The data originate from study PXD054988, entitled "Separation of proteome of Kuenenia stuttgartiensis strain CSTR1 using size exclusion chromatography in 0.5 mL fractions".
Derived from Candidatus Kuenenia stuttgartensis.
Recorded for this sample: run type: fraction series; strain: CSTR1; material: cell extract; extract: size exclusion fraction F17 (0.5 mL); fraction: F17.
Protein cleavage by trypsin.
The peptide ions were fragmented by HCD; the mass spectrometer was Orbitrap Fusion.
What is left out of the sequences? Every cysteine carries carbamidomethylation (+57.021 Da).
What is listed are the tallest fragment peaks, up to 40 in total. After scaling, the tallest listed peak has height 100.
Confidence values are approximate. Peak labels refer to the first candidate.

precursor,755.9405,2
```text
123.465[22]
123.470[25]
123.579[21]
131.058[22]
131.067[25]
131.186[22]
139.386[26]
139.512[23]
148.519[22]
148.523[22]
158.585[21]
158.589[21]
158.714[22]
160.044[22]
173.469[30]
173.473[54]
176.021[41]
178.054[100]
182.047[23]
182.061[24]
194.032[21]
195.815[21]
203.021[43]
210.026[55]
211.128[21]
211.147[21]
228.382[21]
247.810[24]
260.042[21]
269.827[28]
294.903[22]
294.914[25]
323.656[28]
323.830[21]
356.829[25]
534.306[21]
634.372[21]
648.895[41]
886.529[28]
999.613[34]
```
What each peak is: {"648.895": "y12++", "886.529": "y8+", "999.613": "y9+"}
Hits:
1. VDPSLLDEIVIIGK, probability 0.60
Observed mass: 1509.866 Da